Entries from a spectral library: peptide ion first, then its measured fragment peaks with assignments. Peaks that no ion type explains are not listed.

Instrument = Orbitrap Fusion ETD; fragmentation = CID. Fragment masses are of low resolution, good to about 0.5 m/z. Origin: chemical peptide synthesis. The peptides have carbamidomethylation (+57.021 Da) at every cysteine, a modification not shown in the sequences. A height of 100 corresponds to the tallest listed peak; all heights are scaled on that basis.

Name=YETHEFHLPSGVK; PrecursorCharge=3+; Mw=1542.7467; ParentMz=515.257
MZ         rel. int.  ion
265.2      15         a2
472.9      37         b7++
487.3      67         y5
488.2      23         y5 M+1
509.3      100        precursor-H2O+++
529.4      20         b8++
575.9      16         y10++
600.4      18         y6
626.5      85         y11++
699.4      20         b12++
737.5      18         y7
Assignment confidence: 99%

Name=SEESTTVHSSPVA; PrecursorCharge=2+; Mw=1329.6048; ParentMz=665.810
MZ         rel. int.  ion
286.2      24         y3
346.1      6          b3
516.1      5          b5-H2O
557.9      15         y11++
572.0      17         b11++
597.3      19         y6
621.5      100        b12++
657.0      40         precursor-H2O++
696.4      7          y7
716.3      6          b7-H2O
797.4      13         y8
871.4      6          b8
898.5      12         y9
985.5      17         y10
986.5      6          y10 M+1
1027.5     7          b10-H2O
1045.4     57         b10
1046.4     22         b10 M+1
1114.6     9          y11
Assignment confidence: 99%